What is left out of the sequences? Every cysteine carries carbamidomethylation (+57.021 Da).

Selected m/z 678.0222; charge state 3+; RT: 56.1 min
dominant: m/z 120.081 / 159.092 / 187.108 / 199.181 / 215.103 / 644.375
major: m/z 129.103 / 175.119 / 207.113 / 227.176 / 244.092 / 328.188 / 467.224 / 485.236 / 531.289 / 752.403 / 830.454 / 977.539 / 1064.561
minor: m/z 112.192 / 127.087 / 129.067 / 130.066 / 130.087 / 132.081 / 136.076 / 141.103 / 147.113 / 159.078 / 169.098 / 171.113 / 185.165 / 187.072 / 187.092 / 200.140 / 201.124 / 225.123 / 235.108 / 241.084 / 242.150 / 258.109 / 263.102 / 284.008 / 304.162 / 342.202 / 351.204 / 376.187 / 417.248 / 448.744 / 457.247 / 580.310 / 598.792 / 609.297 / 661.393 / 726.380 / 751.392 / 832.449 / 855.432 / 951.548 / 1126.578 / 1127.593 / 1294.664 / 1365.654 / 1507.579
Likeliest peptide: PASGTALQEISFWLNLER [confident, 99%]
Mass error: +1.1 ppm
Bond coverage: 11 of 17
Stretches of unproven order: P1-A2, S3-A6, L7-Q8, S11-F12
Peak identities:
175.119,y1
304.162,y2
417.248,y3
531.289,y4
644.375,y5
830.454,y6
1064.561,y8
169.098,b2
485.236,b6
726.380,b8
855.432,b9
467.224,b6-H2O
580.310,b7-H2O
141.103,a2
159.078,internal AS
201.124,internal IS
207.113,internal SF-CO
235.108,internal SF
242.150,internal LQ
258.109,internal QE
120.081,imm(F)
159.092,imm(W)

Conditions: The specimen is from Homo sapiens. Acquired with HCD fragmentation.